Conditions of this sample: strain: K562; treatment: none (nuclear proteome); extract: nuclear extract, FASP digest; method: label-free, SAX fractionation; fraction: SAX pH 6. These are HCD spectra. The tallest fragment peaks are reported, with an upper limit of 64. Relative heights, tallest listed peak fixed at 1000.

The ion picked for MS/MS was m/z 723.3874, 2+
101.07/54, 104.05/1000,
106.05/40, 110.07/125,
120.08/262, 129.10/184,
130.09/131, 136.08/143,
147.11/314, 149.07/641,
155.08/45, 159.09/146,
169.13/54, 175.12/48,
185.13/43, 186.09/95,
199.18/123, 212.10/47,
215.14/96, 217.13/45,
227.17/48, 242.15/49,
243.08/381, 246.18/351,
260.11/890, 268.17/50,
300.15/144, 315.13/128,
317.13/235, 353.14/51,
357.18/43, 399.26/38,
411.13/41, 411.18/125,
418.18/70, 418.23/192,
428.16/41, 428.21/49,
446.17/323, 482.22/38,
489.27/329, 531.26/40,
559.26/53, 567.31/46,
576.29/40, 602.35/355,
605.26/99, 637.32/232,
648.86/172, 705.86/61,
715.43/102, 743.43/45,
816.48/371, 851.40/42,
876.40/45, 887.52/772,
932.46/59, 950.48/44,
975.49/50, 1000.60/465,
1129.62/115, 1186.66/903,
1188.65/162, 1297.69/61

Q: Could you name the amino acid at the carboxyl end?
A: Lysine (K).

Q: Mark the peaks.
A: 147.11 -> y1 | 246.18 -> y2 | 418.23 -> y4 | 489.27 -> y5 | 602.35 -> y6 | 715.43 -> y7 | 816.48 -> y8 | 887.52 -> y9 | 1000.60 -> y10 | 1186.66 -> y12 | 260.11 -> b2 | 317.13 -> b3 | 446.17 -> b4 | 559.26 -> b5 | 129.10 -> y1-H2O | 130.09 -> y1-NH3 | 1297.69 -> y13-NH3 | 648.86 -> y13-H2O++ | 243.08 -> b2-NH3 | 428.16 -> b4-H2O | 418.18 -> a4 | 531.26 -> a5 | 185.13 -> internal IA | 186.09 -> internal QG | 199.18 -> internal IL-CO | 215.14 -> internal TI | 227.17 -> internal IL | 242.15 -> internal LAG | 315.13 -> internal QGE | 357.18 -> internal LAGD | 399.26 -> internal IATI | 428.21 -> internal QGEI | 101.07 -> immonium Q | 104.05 -> immonium M

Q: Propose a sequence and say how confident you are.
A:
- MQGEIATILAGDVK - 99%
Likely interfering peptide: LEGHNEPVVLQVFVGNDSGR (3+), giving 175.12 -> y1 | 300.15 -> b3 | 605.26 -> y6 | 851.40 -> y8 | 975.49 -> b9